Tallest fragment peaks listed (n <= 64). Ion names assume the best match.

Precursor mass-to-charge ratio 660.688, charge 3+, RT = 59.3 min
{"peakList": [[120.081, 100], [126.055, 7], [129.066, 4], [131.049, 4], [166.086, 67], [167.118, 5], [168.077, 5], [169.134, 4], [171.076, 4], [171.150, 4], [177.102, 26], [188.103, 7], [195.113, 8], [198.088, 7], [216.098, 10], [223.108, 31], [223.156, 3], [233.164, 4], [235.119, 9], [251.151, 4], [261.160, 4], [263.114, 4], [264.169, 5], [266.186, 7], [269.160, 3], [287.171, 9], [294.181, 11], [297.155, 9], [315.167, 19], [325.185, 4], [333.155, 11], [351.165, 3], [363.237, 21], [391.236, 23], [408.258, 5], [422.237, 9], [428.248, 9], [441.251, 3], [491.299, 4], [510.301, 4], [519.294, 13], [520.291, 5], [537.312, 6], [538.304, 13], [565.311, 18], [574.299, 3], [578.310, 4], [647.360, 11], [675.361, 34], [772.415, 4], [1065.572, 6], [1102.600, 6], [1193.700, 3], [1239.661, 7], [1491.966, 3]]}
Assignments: 120.08 F immonium | 166.09 y_1 | 675.36 int(PPPVFH) | 223.11 y_2 | 391.24 int(PPPV) | 315.17 b_3 | 565.31 b_5 | 519.29 int(PPPVQ) | 538.30 int(PPPVF) | 333.16 y_3-H2O | 294.18 int(PPV) | 216.10 b_2 | 422.24 int(PPVQ) | 428.25 b_4 | 287.17 a_3 | 235.12 int(HP) | 297.16 b_3-H2O | 195.11 int(PP) | 198.09 b_2-H2O | 1239.66 b_11 | 188.10 a_2 | 1102.60 b_10 | 537.31 a_5 | 167.12 int(PP-CO) | 578.31 int(PPVFH) | 325.19 int(PVQ) | 251.15 int(IH) | 223.16 int(IH-CO) | 351.17 y_3 | 441.25 int(PPVF)
Peptide call: NTVIHPPPVFHPPPVQGF, 0.99
Mods: none; Molecular formula: C96H138N24O22; Calculated monoisotopic mass: 1979.0418 Da; Share of listed intensity explained: 75%; Cleavages seen: 9 of 17; Measured neutral mass: 1979.042 Da; Termini: one end was not made by the enzyme

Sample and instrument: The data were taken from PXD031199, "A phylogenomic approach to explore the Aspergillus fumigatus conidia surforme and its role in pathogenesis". Sample details: material: conidial surface peptides (trypsin shaving); medium: potato dextrose agar. Digestion of the proteins employed trypsin. MS used: Q Exactive HF.